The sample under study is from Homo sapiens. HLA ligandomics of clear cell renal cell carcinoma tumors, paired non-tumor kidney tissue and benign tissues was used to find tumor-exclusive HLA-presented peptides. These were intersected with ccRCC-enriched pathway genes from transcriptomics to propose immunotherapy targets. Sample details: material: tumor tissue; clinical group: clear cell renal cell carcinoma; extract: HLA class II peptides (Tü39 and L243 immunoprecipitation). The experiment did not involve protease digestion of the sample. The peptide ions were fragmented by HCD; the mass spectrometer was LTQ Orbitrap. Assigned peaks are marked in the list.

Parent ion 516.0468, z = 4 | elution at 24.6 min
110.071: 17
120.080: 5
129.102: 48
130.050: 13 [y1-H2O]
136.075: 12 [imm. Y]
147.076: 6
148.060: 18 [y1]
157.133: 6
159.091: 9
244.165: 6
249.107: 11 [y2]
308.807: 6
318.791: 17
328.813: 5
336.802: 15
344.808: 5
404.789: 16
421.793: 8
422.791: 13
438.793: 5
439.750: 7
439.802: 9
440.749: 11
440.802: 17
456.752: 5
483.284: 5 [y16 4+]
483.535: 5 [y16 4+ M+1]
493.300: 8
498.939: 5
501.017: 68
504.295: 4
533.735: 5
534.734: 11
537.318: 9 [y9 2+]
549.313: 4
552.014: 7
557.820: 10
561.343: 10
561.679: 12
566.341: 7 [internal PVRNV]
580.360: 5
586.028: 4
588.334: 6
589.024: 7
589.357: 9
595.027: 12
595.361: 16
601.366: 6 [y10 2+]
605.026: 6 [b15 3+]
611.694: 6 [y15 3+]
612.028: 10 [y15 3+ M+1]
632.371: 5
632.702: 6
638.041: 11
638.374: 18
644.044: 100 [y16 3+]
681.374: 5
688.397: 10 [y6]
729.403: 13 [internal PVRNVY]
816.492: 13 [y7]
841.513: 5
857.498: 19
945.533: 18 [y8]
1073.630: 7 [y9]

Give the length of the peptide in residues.
17 residues.

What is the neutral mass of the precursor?
Evaluating 4 × (m/z − 1.00728) gives 2060.158 Da.

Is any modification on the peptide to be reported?
Nope.

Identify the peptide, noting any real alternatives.
MPVRNVYKKEKARVITE, high, 99%